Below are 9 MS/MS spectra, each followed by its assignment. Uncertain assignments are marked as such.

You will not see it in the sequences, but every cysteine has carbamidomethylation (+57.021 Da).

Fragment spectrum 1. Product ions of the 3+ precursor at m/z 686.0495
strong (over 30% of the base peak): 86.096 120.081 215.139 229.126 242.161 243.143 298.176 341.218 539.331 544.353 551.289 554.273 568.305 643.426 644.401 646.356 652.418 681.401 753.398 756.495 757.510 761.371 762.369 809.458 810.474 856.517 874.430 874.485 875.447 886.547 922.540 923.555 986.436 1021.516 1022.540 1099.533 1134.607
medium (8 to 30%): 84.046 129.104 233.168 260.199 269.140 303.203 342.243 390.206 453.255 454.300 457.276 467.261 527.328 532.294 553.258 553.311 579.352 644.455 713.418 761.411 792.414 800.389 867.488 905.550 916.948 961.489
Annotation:
y2: 260.199
y7: 761.371
y9: 1021.516
y10: 1134.607
b5: 467.261
b6: 568.305
b7: 681.401
b8: 809.458
b9: 922.540
y1-H2O: 129.104
b6-NH3: 551.289
b8-NH3: 792.414
a3: 243.143
int(PVT): 298.176
immonium E-H2O: 84.046
immonium L/I: 86.096
immonium F: 120.081
Potential peptides:
1. QAAPVTLQLLFLDGEEALK	0.90

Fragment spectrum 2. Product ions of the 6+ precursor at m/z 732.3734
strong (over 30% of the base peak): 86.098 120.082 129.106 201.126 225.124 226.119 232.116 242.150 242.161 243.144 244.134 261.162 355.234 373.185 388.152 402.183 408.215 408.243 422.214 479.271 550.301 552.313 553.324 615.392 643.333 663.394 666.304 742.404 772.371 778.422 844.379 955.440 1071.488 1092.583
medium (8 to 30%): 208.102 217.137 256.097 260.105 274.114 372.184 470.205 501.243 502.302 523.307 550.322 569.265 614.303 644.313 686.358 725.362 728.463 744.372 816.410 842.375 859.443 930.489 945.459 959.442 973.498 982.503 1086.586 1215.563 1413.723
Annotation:
y2: 261.162
y4: 479.271
y5: 550.301
y6: 663.394
y7: 778.422
y10: 1092.583
y22+++: 859.443
b2: 242.150
b3: 355.234
b5: 643.333
b6: 742.404
y2-NH3: 244.134
y17-NH3++: 973.498
b2-NH3: 225.124
b6-NH3: 725.362
int(LEE): 372.184
immonium L/I: 86.098
immonium F: 120.082
Potential peptides:
1. LQIQCVVEDDKVGTDLLEEEITKFEEHVQSVDIAAFNK	0.90

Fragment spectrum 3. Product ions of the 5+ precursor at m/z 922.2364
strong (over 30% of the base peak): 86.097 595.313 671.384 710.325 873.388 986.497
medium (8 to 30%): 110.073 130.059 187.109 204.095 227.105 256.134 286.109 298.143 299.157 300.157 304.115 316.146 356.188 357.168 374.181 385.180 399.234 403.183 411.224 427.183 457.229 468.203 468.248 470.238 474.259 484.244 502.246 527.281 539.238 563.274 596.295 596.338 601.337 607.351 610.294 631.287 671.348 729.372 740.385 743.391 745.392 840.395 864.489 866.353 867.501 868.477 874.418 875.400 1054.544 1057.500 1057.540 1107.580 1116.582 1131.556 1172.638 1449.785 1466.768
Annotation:
y4: 595.313
y5: 710.325
y6: 873.388
y8: 1057.500
b2: 187.109
b4: 403.183
b5: 502.246
b5-H2O: 484.244
int(SDT): 304.115
immonium L/I: 86.097
immonium H: 110.073
Potential peptides:
1. VSDTVVEPYNATLSIHQLVENTDETYCIDNEALYDICFR	0.60

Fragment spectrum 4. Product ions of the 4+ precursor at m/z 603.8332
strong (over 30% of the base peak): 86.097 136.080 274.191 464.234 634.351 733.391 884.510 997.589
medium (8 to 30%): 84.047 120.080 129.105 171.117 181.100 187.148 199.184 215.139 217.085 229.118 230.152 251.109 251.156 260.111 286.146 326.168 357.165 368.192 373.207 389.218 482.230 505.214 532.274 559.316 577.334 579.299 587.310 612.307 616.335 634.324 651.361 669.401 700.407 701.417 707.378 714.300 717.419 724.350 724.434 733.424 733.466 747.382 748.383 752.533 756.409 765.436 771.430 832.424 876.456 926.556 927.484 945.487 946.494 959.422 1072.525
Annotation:
y2: 274.191
y3: 389.218
y6: 747.382
y8: 945.487
y16++: 927.484
b7: 771.430
b8: 884.510
b9: 997.589
y8-H2O++: 464.234
y13-NH3++: 756.409
immonium L/I: 86.097
immonium F: 120.080
Potential peptides:
1. ALFARPDLLLLDEPTNMLDVR	0.90

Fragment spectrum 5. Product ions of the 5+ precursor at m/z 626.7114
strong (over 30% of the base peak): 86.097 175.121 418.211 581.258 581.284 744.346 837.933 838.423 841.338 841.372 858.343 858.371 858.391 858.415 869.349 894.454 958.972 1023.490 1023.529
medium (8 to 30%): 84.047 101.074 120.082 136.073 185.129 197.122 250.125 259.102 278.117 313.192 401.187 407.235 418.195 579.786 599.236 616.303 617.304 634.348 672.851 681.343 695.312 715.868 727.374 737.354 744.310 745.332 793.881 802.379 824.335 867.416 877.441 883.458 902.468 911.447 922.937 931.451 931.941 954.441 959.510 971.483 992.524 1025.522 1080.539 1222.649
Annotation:
y1: 175.121
y3: 418.211
y4: 581.258
y6: 858.371
y15++: 954.441
b2: 185.129
b3: 313.192
b11: 1222.649
b13++: 715.868
b16++: 894.454
b17++: 958.972
b18++: 1023.490
y6-NH3: 841.338
immonium L/I: 86.097
immonium Y: 136.073
Potential peptides:
1. LAQMCGLHIVVHADELEELINYYQDR	0.90

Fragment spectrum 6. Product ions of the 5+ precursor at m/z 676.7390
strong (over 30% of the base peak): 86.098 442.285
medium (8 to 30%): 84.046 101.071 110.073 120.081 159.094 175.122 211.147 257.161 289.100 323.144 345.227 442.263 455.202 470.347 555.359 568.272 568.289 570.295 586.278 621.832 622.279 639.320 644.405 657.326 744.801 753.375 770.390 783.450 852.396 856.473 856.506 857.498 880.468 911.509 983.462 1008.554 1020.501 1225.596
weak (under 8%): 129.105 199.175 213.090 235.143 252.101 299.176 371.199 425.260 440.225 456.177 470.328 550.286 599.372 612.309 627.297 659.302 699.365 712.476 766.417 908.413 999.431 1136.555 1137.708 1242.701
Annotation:
y1: 175.122
y3: 345.227
y4: 442.285
y5: 555.359
y7: 783.450
y8: 911.509
y21++: 1225.596
b6: 586.278
b7: 657.326
b8: 770.390
y2-NH3: 257.161
y7-NH3: 766.417
b2-H2O: 213.090
b5-NH3: 456.177
b6-H2O: 568.272
b7-H2O: 639.320
b8-NH3: 753.375
int(LP): 211.147
int(CQ): 289.100
immonium E-H2O: 84.046
immonium L/I: 86.098
immonium Q: 101.071
immonium H: 110.073
immonium F: 120.081
immonium W: 159.094
Potential peptides:
1. ETGANLAICQWGFDDEANHLLLQNNLPAVR	0.90

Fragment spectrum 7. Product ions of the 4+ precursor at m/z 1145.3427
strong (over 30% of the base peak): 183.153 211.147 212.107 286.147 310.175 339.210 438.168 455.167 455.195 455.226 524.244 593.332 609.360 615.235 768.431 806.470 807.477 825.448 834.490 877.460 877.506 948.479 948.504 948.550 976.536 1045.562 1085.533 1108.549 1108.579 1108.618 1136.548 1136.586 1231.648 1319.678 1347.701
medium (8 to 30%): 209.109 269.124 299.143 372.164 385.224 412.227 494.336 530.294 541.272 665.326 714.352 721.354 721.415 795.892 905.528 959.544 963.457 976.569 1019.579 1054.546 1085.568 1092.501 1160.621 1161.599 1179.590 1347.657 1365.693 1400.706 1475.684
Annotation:
y2: 310.175
y6: 877.460
y7: 948.479
y8: 1085.533
y17++: 1054.546
b2: 286.147
b9: 976.536
b10: 1136.548
b12: 1347.657
b22++: 1179.590
b2-NH3: 269.124
b12-H2O++: 665.326
int(HAY): 372.164
int(PLLGI): 494.336
int(PLLGID): 609.360
Potential peptides:
1. ERGHLQIAACPNQDPLQGTTGLIPLLGIDVWEHAYYLQYK	0.90

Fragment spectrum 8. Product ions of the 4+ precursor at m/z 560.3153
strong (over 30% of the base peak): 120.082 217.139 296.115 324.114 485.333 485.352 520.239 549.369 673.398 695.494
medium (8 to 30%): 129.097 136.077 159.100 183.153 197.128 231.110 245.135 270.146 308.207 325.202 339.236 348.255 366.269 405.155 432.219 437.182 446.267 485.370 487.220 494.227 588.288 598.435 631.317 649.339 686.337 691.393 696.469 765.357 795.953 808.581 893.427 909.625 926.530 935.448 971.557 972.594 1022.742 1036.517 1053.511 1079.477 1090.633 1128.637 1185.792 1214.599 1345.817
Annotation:
y4: 485.352
y5: 598.435
y6: 695.494
y6++: 348.255
y7: 808.581
y8: 909.625
y10: 1185.792
y11: 1345.817
y11++: 673.398
y15++: 926.530
b6: 649.339
b6-H2O: 631.317
immonium F: 120.082
immonium Y: 136.077
Potential peptides:
1. VSVTFDPFCYLTLPLPLKK	0.90

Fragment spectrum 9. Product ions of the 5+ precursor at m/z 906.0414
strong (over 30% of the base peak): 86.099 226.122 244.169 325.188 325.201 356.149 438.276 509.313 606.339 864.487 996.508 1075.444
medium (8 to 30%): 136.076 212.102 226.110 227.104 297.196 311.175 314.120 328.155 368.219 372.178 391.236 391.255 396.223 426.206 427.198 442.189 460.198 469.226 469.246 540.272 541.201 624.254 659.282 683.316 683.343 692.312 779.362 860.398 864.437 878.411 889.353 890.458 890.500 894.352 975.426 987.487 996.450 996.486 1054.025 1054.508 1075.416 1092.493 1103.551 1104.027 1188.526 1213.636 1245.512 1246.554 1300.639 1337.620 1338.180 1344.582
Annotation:
y2: 244.169
y3: 391.236
y10: 1213.636
y11: 1300.639
y17++: 996.486
y23++: 1337.620
b6: 659.282
b8: 889.353
b9: 1075.416
b11: 1245.512
b12: 1344.582
y17-H2O++: 987.487
b3-H2O: 314.120
int(VPQ): 325.188
int(EEI): 372.178
immonium L/I: 86.099
immonium Y: 136.076
Potential peptides:
1. EAMQQADDWLGVPQVIAPEEIVDPNVDEHSVMTYLSQFPK	0.90

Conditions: This one is from Homo sapiens. Deep one-shot shotgun proteome profiling of an adult human dermal fibroblast cell line using a two-meter monolithic silica C18 capillary column without prefractionation. Triplicate measurements were merged to build a customised protein database for a project on iPS cells. Protease used: trypsin. MS used: TripleTOF 5600.